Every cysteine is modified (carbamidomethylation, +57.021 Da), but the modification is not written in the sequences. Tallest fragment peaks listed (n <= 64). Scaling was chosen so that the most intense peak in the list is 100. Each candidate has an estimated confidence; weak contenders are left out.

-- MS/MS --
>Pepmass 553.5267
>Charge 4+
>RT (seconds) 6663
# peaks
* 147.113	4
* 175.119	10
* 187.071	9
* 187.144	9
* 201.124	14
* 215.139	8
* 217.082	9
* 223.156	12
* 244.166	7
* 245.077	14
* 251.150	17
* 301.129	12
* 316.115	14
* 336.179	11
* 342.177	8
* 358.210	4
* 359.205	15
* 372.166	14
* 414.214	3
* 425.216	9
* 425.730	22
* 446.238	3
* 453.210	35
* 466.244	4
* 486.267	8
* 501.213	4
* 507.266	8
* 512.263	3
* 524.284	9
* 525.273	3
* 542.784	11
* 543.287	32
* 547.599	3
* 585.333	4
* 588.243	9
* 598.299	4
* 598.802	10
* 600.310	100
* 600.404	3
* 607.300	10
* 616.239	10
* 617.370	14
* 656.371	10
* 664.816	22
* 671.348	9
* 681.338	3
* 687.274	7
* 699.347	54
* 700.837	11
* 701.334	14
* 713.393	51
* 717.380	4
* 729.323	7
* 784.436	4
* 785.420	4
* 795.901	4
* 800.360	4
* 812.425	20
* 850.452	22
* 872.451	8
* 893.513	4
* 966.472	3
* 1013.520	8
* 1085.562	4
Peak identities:
y6	600.310
b6	699.347
y7	713.393
b4	453.210
y5	543.287
y8(2+)	425.730
y8	850.452
y12(2+)	664.816
b7	812.425
int LH	251.150
y3	359.205
int ADE	316.115
int AYH	372.166
int SL	201.124
int DE	245.077
int LH-28	223.156
int YH	301.129
y10(2+)	542.784
y11(2+)	607.300
y1	175.119
a4	425.216
int DE-28	217.082
int AD	187.071
a6	671.348
y9(2+)	507.266
y9	1013.520
y3-17	342.177
int EAYH	501.213
y11-18(2+)	598.299
a7	784.436
y5-18	525.273
y4	446.238
b18-18(2+)	966.472
b6-18	681.338
int YHI	414.214
Matches:
* DSLHVFLADEAYHIGPSPSR - 0.99
Chemical formula: C99H147N27O31; Calculated monoisotopic mass: 2210.0756 Da; Share of listed intensity explained: 74%; Backbone bonds with an ion: 14 of 19; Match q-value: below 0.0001; Residues the ladder does not order: D1-H4, V5-F6, P18-S19

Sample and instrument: Recorded for this sample: organism: Bdellovibrio bacteriovorus; material: cells; extract: whole cell extract; method: Q Exactive, HCD, 120 min gradient. The protein sample was treated with trypsin for digestion. Fragment ions were generated by HCD.